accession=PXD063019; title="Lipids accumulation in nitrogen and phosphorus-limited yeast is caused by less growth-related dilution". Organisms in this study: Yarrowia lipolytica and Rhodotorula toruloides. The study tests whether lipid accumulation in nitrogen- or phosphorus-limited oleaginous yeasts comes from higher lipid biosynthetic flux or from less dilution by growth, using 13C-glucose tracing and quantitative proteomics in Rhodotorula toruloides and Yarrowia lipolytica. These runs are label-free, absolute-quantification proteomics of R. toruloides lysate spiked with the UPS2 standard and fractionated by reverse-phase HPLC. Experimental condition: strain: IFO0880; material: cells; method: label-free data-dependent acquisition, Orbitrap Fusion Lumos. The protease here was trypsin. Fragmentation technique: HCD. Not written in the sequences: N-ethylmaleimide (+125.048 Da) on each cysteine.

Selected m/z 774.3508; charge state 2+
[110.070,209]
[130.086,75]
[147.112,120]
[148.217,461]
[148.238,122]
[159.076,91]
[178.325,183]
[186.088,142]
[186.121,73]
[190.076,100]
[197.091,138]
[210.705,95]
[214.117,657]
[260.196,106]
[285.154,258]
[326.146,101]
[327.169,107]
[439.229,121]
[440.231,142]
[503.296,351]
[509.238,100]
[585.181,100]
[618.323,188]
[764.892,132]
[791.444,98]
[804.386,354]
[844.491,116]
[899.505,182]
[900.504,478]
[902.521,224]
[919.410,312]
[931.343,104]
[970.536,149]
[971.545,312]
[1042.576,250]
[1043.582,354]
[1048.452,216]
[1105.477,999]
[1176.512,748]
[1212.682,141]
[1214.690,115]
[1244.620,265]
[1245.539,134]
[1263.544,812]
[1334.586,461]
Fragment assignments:
130.086  y1-NH3
147.112  y1
159.076  int. AS
186.088  int. NA
186.121  a2
197.091  b2-NH3
214.117  b2
260.196  y2
285.154  b3
503.296  y4
618.323  y5
804.386  y7
919.410  y8
1048.452  y9
1105.477  y10
1176.512  y11
1245.539  y12-H2O
1263.544  y12
1334.586  y13
Best hit: VNASAGEDGEDGWLK (high, 99%)
Molecular formula: C65H98N18O26; Bond coverage: 11 of 14; Protein: 3'-5' exonuclease domain-containing protein (FGENESH: predicted gene_2.234, A0A0K3C696); Measured neutral mass: 1546.687 Da; Stretches of unproven order: V1-N2, G9-E10, G12-W13